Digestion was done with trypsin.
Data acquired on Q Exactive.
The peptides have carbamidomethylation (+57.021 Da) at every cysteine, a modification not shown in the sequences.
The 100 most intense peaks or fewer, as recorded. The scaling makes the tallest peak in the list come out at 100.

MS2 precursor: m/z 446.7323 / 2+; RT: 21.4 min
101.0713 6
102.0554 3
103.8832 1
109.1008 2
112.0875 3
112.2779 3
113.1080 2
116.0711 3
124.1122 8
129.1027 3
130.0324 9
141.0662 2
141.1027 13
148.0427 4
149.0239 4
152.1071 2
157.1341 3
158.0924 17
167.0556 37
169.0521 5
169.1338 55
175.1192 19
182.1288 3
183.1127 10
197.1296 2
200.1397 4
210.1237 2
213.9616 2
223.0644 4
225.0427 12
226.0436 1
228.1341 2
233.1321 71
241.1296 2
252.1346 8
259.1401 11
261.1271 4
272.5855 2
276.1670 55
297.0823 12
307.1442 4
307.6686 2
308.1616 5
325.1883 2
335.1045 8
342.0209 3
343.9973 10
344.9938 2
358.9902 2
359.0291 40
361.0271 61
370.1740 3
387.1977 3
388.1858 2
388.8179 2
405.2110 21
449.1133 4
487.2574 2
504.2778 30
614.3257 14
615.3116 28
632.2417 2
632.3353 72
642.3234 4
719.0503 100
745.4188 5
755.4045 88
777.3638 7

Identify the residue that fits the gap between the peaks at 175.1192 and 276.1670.
The spacing of 101.0478 matches threonine (T), whose residue mass is 101.0477.

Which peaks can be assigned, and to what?
y5 at 632.3353 | a2 at 233.1321 | y2 at 276.1670 | y4 at 504.2778 | y5-NH3 at 615.3116 | y3 at 405.2110 | y1 at 175.1192 | y1-NH3 at 158.0924 | y5-H2O at 614.3257 | y2-NH3 at 259.1401 | imm(Q) at 101.0713 | y6 at 745.4188 | y5-NH3 2+ at 308.1616 | b2 at 261.1271 | imm(R-NH3) at 112.0875 | y3-H2O at 387.1977 | imm(E) at 102.0554 | b3-CH4SO at 325.1883 | y5-H2O 2+ at 307.6686 | b2-CH4SO at 197.1296 | y3-NH3 at 388.1858

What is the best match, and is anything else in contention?
M[Oxidation]IQVETR
Confidence: 99%

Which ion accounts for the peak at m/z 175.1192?
The signal at m/z 175.1192 corresponds to y1, namely the last residue (R), charge 1+.

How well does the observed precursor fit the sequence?
The m/z calculates to 446.7315, so the error is +1.8 ppm.